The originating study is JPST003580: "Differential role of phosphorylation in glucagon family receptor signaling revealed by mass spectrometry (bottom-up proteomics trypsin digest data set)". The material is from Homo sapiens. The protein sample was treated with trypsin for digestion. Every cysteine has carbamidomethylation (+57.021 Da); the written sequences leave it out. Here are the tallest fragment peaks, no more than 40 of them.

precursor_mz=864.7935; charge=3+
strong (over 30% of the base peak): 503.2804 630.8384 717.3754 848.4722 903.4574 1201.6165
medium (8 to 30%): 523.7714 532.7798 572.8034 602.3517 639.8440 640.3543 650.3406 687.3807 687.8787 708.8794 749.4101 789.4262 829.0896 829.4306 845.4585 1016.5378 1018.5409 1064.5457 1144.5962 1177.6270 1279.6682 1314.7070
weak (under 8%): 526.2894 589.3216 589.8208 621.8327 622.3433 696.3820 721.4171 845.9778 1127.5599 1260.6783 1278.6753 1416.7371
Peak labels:
- y4, 503.2804
- y5, 602.3517
- y6, 717.3754
- y7, 903.4574
- y8, 1016.5378
- y9, 1144.5962
- y9²⁺, 572.8034
- y10, 1201.6165
- y11, 1314.7070
- y14²⁺, 829.4306
- b5, 650.3406
- b6, 749.4101
- b7, 848.4722
- b9, 1064.5457
- b9²⁺, 532.7798
- b10, 1177.6270
- b10²⁺, 589.3216
- b11, 1278.6753
- b11²⁺, 639.8440
- b12²⁺, 696.3820
- b15²⁺, 845.4585
- y9-NH3, 1127.5599
- b9-H2O²⁺, 523.7714
- b11-H2O, 1260.6783
- b11-H2O²⁺, 630.8384
- b12-H2O²⁺, 687.3807
- b12-NH3²⁺, 687.8787
- a5, 622.3433
- a6, 721.4171
- b10²⁺ isotope, 589.8208
ID: LHVNWVVSELTLGQIWDVDLQK (99%)
Modifications: none
Formula: C120H186N30O34
Theoretical neutral mass: 2591.3748 Da
Mass error: -6.2 ppm
Backbone bonds with an ion: 14 of 21
Protein: Cytoplasmic dynein 1 heavy chain 1 (DYNC1H1, Q14204)
Protein positions: 1420-1441
Organism: Homo sapiens